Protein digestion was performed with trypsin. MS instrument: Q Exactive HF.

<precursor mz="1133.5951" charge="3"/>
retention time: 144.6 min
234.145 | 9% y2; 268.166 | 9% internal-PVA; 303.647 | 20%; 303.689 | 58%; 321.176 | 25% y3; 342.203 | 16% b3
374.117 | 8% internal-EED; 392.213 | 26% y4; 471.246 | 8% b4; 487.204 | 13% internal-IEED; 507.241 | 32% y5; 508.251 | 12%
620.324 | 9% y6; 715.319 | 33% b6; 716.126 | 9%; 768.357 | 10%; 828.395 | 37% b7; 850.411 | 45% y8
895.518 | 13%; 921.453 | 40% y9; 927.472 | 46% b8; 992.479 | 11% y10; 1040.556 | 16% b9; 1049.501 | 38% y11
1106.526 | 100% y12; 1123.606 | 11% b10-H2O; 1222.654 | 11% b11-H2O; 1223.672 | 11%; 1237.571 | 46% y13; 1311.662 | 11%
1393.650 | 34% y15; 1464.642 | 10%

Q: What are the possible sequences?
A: DLIEEDLVITVADKPVALAGVMGGAATEIDASSK [very strong, 99%]

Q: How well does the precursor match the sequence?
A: The theoretical m/z is 1133.5919, which gives an error of +2.8 ppm.